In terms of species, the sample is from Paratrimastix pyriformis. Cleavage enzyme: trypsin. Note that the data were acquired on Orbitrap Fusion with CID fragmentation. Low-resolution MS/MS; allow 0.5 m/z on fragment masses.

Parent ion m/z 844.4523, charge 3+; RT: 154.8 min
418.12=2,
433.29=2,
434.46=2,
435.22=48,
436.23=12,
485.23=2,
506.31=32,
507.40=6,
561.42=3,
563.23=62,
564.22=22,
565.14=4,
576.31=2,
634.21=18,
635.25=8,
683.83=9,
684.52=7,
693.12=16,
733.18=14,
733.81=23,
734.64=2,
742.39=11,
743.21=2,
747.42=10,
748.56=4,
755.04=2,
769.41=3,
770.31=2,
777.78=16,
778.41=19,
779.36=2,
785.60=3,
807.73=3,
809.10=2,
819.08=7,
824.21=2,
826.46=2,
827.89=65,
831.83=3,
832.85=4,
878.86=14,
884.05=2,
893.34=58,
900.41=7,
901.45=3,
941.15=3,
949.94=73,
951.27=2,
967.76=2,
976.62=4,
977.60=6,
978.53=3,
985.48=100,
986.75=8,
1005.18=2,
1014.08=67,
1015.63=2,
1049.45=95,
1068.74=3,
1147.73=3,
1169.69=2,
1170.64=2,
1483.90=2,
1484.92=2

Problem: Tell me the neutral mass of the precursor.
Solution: The m/z less the proton mass (1.00728), all multiplied by 3, is 2530.335 Da.

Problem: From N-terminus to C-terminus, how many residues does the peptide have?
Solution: The peptide has 22 residues.

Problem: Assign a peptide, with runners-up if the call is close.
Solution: {"[TMT6plex]-ALLEEDPATNTVAVMLAGAPYR": "very strong"}

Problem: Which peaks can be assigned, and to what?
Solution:
mz,ion
985.48,b17 2+
1049.45,b19 2+
949.94,b16 2+
827.89,b14 2+
563.23,y5
893.34,b15 2+
435.22,y3
506.31,y4
733.81,b12-H2O 2+ or b12-NH3 2+
564.22,y5 isotope
778.41,b13 2+
634.21,y6
693.12,b11 2+
436.23,y3 isotope
742.39,b12 2+
747.42,y7
683.83,b11-H2O 2+
635.25,y6 isotope
900.41,b6
977.60,y9
507.40,y4 isotope
748.56,y7 isotope
901.45,b6 isotope
1147.73,y11
978.53,y9 isotope
884.05,b15-H2O 2+
1484.92,b12 isotope
1169.69,b9
1483.90,b12

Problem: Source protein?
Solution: von Willebrand factor type A domain protein (PAPYR_825, A0ABQ8UZ18), residues 235 to 256.

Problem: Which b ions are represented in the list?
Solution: b6, b9, b11, b12, b13, b14, b15, b16, b17 and b19.

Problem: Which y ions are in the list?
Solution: y3, y4, y5, y6, y7, y9 and y11.